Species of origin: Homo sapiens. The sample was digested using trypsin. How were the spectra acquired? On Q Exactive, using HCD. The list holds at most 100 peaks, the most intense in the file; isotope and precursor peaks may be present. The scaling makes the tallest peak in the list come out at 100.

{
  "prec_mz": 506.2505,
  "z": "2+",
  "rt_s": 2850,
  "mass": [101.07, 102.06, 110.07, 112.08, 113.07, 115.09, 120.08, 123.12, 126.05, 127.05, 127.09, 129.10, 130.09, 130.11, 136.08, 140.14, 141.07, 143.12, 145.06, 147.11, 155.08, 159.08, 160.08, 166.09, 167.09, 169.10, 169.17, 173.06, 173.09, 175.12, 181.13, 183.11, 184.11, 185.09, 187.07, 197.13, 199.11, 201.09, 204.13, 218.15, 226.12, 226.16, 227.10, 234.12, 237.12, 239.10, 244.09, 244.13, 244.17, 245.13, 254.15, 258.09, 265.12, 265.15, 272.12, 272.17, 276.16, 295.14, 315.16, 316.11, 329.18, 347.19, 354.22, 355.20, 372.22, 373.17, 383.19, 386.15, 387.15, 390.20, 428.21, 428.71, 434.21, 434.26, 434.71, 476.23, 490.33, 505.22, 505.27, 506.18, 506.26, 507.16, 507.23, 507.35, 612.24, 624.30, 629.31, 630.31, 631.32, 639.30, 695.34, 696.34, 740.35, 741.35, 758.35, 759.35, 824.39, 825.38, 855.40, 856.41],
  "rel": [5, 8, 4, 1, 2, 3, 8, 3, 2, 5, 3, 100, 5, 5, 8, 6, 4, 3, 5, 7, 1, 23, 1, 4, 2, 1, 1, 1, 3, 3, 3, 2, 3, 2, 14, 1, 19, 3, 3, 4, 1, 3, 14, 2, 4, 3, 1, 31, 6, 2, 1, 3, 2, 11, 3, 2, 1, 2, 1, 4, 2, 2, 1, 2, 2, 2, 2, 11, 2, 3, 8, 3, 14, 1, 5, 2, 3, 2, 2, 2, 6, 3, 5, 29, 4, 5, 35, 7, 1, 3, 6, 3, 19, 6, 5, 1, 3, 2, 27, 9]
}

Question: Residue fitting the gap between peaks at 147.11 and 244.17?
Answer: The distance between the peaks is 97.06, which fits the residue mass of proline (P), 97.05.

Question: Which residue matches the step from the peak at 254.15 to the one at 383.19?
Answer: Observed 129.04, residue mass 129.04, matched to glutamate (E).

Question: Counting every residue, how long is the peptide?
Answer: Peptide length = 8 residues.

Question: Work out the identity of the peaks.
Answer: 129.10 [a1]; 629.31 [y5]; 855.40 [y7]; 740.35 [y6-H2O]; 199.11 [internal PE-CO]; 227.10 [internal PE]; 386.15 [internal PC[Carbamidomethyl]Q]; 856.41 [y7 isotope]; 428.21 [y7²⁺]; 102.06 [imm E]; 630.31 [y5 isotope]; 147.11 [y1]; 741.35 [y6-H2O isotope]; 244.17 [y2]; 758.35 [y6]; 130.11 [a1 isotope]; 101.07 [imm Q]; 130.09 [y1-NH3]; 612.24 [internal PEPC[Carbamidomethyl]Q]; 258.09 [internal PC[Carbamidomethyl]]; 226.16 [a2]; 428.71 [y7²⁺ isotope]; 387.15 [internal PC[Carbamidomethyl]Q isotope]; 355.20 [a3]; 372.22 [y3]; 383.19 [b3]; 631.32 [y5 2nd isotope]; 354.22 [y3-H2O]; 254.15 [b2]; 315.16 [y5²⁺]; 226.12 [internal QP]; 759.35 [y6 isotope]

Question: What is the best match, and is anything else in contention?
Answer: [Carbamidomethyl]-VPEPC[Carbamidomethyl]QPK
Certainty: highly likely

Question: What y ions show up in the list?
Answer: y1, y2, y3, y5, y6 and y7.

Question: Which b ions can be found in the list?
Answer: b2 and b3.

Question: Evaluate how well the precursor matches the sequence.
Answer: Calc. m/z 506.2500, error +0.9 ppm.

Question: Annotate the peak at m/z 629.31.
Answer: m/z 629.31 = y5; the last 5 residues (PCQPK), charge 1+.